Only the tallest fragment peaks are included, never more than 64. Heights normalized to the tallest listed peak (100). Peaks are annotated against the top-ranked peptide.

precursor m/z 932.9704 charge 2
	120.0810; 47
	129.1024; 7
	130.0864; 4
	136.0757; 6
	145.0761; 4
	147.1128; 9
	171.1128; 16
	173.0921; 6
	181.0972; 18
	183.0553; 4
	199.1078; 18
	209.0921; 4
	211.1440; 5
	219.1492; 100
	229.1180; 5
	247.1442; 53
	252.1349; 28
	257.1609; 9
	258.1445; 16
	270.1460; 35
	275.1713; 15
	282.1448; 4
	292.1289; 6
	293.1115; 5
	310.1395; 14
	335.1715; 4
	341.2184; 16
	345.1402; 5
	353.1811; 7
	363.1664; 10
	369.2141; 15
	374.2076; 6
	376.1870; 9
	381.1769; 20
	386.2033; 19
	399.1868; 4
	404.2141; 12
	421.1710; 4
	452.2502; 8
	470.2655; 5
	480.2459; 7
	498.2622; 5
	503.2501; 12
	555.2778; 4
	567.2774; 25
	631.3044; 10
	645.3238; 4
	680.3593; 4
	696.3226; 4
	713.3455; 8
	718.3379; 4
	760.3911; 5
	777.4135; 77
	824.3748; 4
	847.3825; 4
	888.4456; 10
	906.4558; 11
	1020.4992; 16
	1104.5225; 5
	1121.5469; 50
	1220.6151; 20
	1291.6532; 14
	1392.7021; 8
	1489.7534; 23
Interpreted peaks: 147.1128 (y1), 275.1713 (y2), 404.2141 (y3), 567.2774 (y4), 680.3593 (y5), 777.4135 (y6), 906.4558 (y7), 1020.4992 (y8), 1121.5469 (y9), 1220.6151 (y10), 1291.6532 (y11), 1392.7021 (y12), 1489.7534 (y13), 247.1442 (b2), 376.1870 (b3), 645.3238 (b6), 129.1024 (y1-18), 130.0864 (y1-17), 257.1609 (y2-18), 258.1445 (y2-17), 386.2033 (y3-18), 760.3911 (y6-17), 888.4456 (y7-18), 1104.5225 (y9-17), 219.1492 (a2), 171.1128 (int. AV), 173.0921 (int. TA), 181.0972 (int. PT-18), 199.1078 (int. PT), 211.1440 (int. PL), 229.1180 (int. VE), 252.1349 (int. PTA-18), 270.1460 (int. PTA), 293.1115 (int. YE), 345.1402 (int. TNE), 369.2141 (int. PTAV), 374.2076 (int. PLY), 399.1868 (int. EPTA), 421.1710 (int. YEQ), 503.2501 (int. EPLY), 631.3044 (int. PLYEQ), 120.0810 (Imm-F), 136.0757 (Imm-Y)
Interpretation: FVEPTAVTNEPLYEQK, high, 99%
Bonds covered: 14 of 15
Precursor neutral mass: 1863.926 Da

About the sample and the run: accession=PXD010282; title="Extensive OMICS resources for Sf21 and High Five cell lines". Species listed for the study: Spodoptera frugiperda and Trichoplusia ni. Sample details: strain: Sf21; material: cells; extract: tryptic peptides, high pH reversed-phase prefractionated; method: MaxQuant Andromeda peak list, HCD FTMS. Digestion of the proteins employed trypsin. Fragment m/z values are singly charged equivalents where a charge could be assigned, and as recorded otherwise.